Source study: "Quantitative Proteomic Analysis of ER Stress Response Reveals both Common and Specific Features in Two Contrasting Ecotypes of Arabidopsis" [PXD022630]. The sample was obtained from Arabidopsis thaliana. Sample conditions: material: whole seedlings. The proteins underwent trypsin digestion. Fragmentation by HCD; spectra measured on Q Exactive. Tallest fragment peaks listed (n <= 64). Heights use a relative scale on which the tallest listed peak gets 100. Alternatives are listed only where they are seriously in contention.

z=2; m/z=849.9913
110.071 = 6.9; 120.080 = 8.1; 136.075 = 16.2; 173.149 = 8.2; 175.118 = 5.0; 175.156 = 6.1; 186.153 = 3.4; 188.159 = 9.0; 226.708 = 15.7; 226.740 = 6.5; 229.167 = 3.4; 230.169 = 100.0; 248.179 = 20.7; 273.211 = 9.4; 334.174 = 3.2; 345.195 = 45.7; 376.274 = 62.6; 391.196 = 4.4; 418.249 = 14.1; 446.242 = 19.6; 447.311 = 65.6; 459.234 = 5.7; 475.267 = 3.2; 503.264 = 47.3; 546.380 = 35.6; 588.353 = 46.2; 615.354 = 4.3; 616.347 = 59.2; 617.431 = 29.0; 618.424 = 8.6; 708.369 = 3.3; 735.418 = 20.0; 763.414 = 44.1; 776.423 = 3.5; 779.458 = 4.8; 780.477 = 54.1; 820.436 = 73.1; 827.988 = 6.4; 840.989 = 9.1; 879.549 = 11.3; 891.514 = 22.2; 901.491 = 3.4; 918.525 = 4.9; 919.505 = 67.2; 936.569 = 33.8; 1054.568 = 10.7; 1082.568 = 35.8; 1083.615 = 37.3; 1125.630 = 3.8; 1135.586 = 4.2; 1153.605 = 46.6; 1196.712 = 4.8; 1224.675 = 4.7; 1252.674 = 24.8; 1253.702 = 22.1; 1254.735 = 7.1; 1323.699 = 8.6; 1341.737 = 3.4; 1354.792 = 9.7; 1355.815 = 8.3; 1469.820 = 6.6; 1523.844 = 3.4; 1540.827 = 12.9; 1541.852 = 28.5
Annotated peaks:
y1 +K(tmt)	376.274
y2 +A	447.311
y3 +V	546.380
y5 +YA	780.477
y6 +V	879.549
y7 +G	936.569
y9 +LF	1196.712
y11 +TG	1354.792
b1 +(tmt)-D	345.195
b2 +T	446.242
b3 +G	503.264
b4 +L	616.347
b5 +F	763.414
b6 +G	820.436
b7 +V	919.505
b8 +Y	1082.568
b9 +A	1153.605
b10 +V	1252.674
b11 +A	1323.699
b7-H2O	901.491
b9-H2O	1135.586
a2	418.249
a3	475.267
a4	588.353
a5	735.418
a7	891.514
a8	1054.568
a10	1224.675
precursor-H2O++	840.989
internal VYA	334.174
internal GVYA	391.196
imm F	120.080
imm Y	136.075
intact tag	230.169
y11 iso1	1355.815
Candidates, best first: {"(tmt)-DTGLFGVYAVAK(tmt)": 0.99}
Mods: a TMT 6/10/11-plex tag on the N-terminus and a TMT 6/10/11-plex tag on K12
Formula: C74[13C]8H129N15[15N]2O21
Error: -4.6 ppm
Precursor neutral mass: 1697.968 Da
Order not shown by the fragments: none